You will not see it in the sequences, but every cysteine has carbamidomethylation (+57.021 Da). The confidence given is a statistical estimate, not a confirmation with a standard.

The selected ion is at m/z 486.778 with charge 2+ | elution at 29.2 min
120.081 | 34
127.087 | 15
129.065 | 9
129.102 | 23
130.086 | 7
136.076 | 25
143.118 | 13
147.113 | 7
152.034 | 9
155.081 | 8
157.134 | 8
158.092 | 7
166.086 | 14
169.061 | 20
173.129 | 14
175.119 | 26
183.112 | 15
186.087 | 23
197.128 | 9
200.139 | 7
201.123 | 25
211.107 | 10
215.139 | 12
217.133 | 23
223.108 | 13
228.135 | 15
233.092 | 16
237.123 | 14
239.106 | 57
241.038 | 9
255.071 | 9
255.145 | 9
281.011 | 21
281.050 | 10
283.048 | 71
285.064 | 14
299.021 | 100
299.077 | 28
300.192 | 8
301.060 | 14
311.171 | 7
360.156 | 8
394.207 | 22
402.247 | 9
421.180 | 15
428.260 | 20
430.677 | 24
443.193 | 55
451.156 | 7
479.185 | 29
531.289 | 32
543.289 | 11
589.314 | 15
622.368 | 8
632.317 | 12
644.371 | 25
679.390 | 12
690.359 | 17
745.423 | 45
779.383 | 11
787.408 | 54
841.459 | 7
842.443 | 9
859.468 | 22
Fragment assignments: 175.119 (y1 +R); 402.247 (y3 +NL); 531.289 (y4 +E); 644.371 (y5 +L); 745.423 (y6 +T); 859.468 (y7 +N); 228.135 (b2 +LN); 158.092 (y1-NH3); 841.459 (y7-H2O); 842.443 (y7-NH3); 211.107 (b2-NH3); 311.171 (b3-H2O); 200.139 (a2)
Call: LNTLENLR - very high
Explained intensity: 18% | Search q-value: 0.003 | Source protein: Importin-7 (IPO7, O95373) | Cleavage: one end was not made by the enzyme

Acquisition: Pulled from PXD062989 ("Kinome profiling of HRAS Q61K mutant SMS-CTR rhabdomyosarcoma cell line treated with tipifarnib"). The sample derives from Homo sapiens. The digesting enzyme was trypsin. Instrument: Q Exactive HF; fragmentation: HCD.